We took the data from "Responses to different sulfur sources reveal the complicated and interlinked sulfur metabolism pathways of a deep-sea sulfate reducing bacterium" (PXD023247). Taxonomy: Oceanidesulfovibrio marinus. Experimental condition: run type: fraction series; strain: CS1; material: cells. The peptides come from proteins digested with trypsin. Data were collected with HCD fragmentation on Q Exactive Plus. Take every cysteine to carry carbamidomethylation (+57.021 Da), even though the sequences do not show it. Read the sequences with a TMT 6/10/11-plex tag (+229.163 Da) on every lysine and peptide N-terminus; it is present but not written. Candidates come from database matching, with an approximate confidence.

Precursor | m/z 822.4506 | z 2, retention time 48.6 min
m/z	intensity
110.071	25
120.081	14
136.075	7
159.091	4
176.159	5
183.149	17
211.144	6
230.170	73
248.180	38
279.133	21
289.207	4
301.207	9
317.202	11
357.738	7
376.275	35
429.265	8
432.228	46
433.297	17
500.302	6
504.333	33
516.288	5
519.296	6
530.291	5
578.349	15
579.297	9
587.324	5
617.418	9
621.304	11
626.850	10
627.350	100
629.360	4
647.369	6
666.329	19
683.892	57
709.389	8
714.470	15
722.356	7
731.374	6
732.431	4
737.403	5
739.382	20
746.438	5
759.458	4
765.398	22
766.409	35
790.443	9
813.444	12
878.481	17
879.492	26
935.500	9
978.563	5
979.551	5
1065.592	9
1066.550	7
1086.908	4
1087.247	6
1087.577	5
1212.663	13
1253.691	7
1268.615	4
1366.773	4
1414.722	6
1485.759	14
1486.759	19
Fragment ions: 120.08 imm F, 159.09 imm W, 230.17 intact tag, 289.21 a1, 317.20 b1, 376.28 y1, 432.23 b2, 578.35 y2, 579.30 b3, 666.33 b4, 709.39 y3, 737.40 a5, 765.40 b5, 766.41 y4, 813.44 parent-H2O(2+), 878.48 b6, 879.49 y5, 935.50 b7, 978.56 y6, 1065.59 y7, 1066.55 b8, 1212.66 y8, 1268.62 b9
Leading candidate: SDFSVIGMW[+15.9949]K
Posterior probability: 0.80
Not ruled out: SDFSVIGM[+15.9949]WK (0.20)
These differ only in where the modification sits.
Source protein: Dissimilatory-type sulfite reductase subunit alpha (dsrA, A0A6P1ZMT0); Location: 232-241; Protein's organism: Oceanidesulfovibrio marinus